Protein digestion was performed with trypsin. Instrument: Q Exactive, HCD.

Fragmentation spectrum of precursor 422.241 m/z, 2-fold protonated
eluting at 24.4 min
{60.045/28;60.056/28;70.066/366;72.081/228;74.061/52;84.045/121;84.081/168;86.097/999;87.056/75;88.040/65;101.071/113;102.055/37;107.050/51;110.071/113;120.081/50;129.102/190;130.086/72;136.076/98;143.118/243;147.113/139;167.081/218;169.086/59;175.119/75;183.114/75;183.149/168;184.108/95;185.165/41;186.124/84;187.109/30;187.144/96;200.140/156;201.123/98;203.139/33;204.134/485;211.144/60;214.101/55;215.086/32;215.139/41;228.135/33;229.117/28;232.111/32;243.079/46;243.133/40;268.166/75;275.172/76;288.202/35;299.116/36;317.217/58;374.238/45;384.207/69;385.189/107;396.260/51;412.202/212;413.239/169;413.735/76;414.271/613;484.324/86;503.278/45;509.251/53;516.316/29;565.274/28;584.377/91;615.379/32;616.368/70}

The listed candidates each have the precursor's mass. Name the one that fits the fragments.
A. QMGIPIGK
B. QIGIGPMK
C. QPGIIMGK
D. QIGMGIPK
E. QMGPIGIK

A (QMGIPIGK). Matches (b and y ions) = 5 for A, 1 for B, 2 for C, 2 for D and 3 for E.

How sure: almost certain
Fragment annotation: y1 (147.113); y2 (204.134); y3 (317.217); y4 (414.271); y6 (584.377); y1-H2O (129.102); y1-NH3 (130.086); y2-H2O (186.124); y2-NH3 (187.109); y4-H2O (396.260); b2-NH3 (243.079); b3-H2O (299.116); b4-H2O (412.202); b5-H2O (509.251); a1 (101.071); a2 (232.111); parent-H2O++ (413.239); int. IP-CO (183.149); int. IP (211.144); int. GIP (268.166); immonium P (70.066); immonium Q-NH3 (84.045); immonium K-NH3 (84.081); immonium L/I (86.097)